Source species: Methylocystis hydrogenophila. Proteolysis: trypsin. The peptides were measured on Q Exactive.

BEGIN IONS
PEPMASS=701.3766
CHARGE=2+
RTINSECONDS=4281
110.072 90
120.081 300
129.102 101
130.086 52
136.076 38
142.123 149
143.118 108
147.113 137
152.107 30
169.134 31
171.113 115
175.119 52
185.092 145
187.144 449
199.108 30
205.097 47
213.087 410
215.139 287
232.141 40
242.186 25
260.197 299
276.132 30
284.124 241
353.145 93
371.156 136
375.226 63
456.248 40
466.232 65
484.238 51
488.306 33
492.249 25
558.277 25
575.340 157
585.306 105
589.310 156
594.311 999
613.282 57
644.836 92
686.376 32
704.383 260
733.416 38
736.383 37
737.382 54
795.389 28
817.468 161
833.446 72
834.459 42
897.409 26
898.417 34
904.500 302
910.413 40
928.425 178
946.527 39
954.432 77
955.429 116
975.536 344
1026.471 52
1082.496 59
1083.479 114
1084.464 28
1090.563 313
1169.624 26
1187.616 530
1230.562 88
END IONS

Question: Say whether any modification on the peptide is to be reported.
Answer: No, there is none to report.

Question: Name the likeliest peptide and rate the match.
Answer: {"ITPDASIESLDLK": "99%"}

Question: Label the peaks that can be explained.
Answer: 129.102 -> y1-H2O, 130.086 -> y1-NH3, 147.113 -> y1, 171.113 -> internal TP-CO, 185.092 -> internal PD-CO, 187.144 -> a2, 199.108 -> internal TP, 213.087 -> internal PD, 215.139 -> b2, 242.186 -> y2-H2O, 260.197 -> y2, 284.124 -> internal PDA, 371.156 -> internal PDAS, 375.226 -> y3, 484.238 -> internal PDASI, 488.306 -> y4, 575.340 -> y5, 585.306 -> y11-H2O++, 594.311 -> y11++, 613.282 -> internal PDASIE, 644.836 -> y12++, 686.376 -> y6-H2O, 704.383 -> y6, 817.468 -> y7, 904.500 -> y8, 975.536 -> y9, 1090.563 -> y10, 1187.616 -> y11